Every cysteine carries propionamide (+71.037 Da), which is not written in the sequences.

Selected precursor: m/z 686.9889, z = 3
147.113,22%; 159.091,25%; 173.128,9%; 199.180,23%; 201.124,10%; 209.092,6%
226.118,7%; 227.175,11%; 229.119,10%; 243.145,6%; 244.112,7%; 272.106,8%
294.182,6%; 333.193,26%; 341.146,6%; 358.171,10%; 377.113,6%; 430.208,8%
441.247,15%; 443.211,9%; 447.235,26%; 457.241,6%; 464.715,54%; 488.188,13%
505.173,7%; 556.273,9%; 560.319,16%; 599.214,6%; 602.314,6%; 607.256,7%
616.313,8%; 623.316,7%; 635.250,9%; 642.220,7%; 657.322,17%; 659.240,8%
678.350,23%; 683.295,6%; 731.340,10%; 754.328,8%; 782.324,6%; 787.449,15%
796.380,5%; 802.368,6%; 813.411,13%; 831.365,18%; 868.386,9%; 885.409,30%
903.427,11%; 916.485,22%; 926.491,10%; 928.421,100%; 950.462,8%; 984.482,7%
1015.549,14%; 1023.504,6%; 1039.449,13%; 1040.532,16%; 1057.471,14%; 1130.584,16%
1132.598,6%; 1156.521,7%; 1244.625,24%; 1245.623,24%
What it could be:
1. LIQNM[+15.9949]DATVEPCTDFFK, probability 99%
PTMs: oxidation on M5
Formula: C90H139N21O30S2
Share of listed intensity explained: 50%
Bonds covered: 13 of 16
Organism: Bos taurus
Measured neutral mass: 2057.945 Da
Fragment annotation: y1 at 147.113 | internal TV-CO at 173.128 | a2 at 199.180 | internal TV at 201.124 | b2 at 227.175 | internal VE at 229.119 | internal PC-CO at 244.112 | internal PC at 272.106 | y2 at 294.182 | internal NM[+15.9949]D at 377.113 | y3 at 441.247 | y7++ at 464.715 | internal QNM[+15.9949]D at 505.173 | y4 at 556.273 | b5 at 616.313 | internal PCTDF at 635.250 | y5 at 657.322 | b6 at 731.340 | b7 at 802.368 | y6 at 831.365 | b8-H2O at 885.409 | b8 at 903.427 | y7 at 928.421 | b9-H2O at 984.482 | y8-H2O at 1039.449 | y8 at 1057.471 | y9 at 1156.521

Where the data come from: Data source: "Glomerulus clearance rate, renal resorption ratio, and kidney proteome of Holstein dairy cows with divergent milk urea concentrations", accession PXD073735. The sample under study is from Bos taurus. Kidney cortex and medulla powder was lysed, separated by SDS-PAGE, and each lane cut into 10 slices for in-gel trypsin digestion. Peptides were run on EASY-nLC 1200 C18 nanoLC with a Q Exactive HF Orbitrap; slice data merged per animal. Experimental condition: strain: German Holstein; material: kidney cortex and medulla; medium: total mixed ration, 15% crude protein. For digestion, trypsin was used. The peptides were measured on Q Exactive HF.